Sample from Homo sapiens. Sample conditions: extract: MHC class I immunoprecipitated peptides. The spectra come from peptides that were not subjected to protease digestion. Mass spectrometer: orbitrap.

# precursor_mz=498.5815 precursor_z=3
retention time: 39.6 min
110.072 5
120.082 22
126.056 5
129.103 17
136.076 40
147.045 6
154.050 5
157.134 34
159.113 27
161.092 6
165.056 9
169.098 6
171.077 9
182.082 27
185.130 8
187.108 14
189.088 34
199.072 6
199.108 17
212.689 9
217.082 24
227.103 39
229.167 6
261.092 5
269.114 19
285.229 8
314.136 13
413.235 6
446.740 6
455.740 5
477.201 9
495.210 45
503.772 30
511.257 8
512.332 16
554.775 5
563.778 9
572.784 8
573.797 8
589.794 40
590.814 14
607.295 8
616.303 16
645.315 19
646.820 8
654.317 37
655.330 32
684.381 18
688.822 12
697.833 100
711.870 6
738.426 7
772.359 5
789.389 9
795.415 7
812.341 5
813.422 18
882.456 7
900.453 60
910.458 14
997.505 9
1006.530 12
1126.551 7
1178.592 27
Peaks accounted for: imm. Y (136.076) | a2 (159.113) | b2-18 (169.098) | y1 (182.082) | b2 (187.108) | int SE-28 (189.088) | int SE-18 (199.072) | int PE-28 (199.108) | int SE (217.082) | int PE (227.103) | y2 (269.114) | int PES (314.136) | y4-18 (477.201) | y4 (495.210) | y9^2+ (503.772) | y11^2+ (589.794) | y12-18^2+ (645.315) | y12^2+ (654.317) | y13-18^2+ (688.822) | y13^2+ (697.833) | y9 (1006.530) | y11 (1178.592)
First choice: VSEGDGGRLKPESY
Match confidence: 99%
Mods: none | Monoisotopic mass: 1492.7158 Da | Bond coverage: 7 of 13 | From protein: Programmed cell death protein 4 (PDCD4, Q53EL6) | Location: 456-469 | Protein's organism: Homo sapiens | Order not fixed by the main ion series: G4-D5, G6-K10, P11-E12